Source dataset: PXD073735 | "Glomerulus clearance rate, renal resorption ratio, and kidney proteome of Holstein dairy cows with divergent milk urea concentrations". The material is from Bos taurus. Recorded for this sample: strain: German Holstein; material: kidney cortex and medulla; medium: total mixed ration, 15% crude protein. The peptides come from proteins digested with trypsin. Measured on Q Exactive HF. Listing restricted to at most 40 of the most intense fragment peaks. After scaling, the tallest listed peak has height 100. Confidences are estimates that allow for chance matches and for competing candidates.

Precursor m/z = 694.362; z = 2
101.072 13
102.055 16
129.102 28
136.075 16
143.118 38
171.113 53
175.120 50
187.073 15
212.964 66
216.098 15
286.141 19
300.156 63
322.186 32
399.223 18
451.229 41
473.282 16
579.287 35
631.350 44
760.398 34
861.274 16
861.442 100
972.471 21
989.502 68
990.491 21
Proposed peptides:
#1 LGEVQTESAGIQR - confident
PTMs: none; Calculated monoisotopic mass: 1386.7103 Da; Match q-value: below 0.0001; From protein: Pleckstrin homology domain containing A5 (PLEKHA5, A0A3Q1MKS3); Position in protein: 663-675; Organism: Bos taurus; Precursor neutral mass: 1386.709 Da; Order not shown by the fragments: L1-G2, S8-A9, I11-Q12
Peak annotations: y1 175.120, y4 473.282, y6 631.350, y7 760.398, y8 861.442, y9 989.502, b2 171.113, b3 300.156, b4 399.223, b10 972.471, a2 143.118, internal GE 187.073, internal SAG 216.098, internal GEV 286.141, Q immonium 101.072, E immonium 102.055